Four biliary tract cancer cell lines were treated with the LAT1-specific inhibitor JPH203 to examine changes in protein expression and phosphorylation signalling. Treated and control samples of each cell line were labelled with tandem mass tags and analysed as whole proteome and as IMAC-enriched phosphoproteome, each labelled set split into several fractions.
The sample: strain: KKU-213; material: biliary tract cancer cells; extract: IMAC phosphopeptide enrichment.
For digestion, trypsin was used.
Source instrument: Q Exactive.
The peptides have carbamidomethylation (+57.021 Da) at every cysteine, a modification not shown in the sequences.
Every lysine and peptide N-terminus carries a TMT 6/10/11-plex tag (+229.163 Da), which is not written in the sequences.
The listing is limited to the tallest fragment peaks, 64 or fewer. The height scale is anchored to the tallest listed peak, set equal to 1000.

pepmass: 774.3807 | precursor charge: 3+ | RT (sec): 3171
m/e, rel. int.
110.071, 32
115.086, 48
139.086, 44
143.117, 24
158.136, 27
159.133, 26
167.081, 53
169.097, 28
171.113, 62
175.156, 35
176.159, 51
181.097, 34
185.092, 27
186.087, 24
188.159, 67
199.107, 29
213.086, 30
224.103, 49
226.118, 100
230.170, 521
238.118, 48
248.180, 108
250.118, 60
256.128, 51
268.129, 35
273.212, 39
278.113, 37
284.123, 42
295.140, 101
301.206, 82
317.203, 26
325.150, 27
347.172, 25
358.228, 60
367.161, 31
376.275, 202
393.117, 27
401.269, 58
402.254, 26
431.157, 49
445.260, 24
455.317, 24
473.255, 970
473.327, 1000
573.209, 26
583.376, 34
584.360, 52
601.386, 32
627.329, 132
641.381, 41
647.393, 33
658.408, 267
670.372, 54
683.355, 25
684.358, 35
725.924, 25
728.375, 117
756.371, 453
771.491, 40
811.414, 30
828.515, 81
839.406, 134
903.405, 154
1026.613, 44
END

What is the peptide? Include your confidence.
AGDPGEM[Oxidation]PQS[Phospho]PTGLGQPK, confident

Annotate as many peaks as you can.
143.12 [GL-CO internal]; 171.11 [GL internal]; 181.10 [PT-H2O internal]; 185.09 [DP-CO internal]; 186.09 [GQ internal]; 199.11 [PT internal]; 213.09 [DP internal]; 226.12 [PQ internal]; 230.17 [whole tag]; 238.12 [PTG-H2O internal]; 256.13 [PTG internal]; 273.21 [a1]; 284.12 [PGE internal]; 301.21 [b1]; 358.23 [b2]; 376.28 [y1]; 393.12 [PQS[Phospho] internal]; 431.16 [PGEM[Oxidation] internal]; 445.26 [a3]; 455.32 [y2-H2O]; 473.26 [b3]; 473.33 [y2]; 583.38 [y3-H2O]; 584.36 [y3-NH3]; 601.39 [y3]; 627.33 [b5]; 641.38 [y4-NH3]; 658.41 [y4]; 728.38 [a6]; 756.37 [b6]; 771.49 [y5]; 828.52 [y6]; 839.41 [b7-CH4SO]; 903.41 [b7]; 1026.61 [y8]

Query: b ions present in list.
b1, b2, b3, b5, b6 and b7.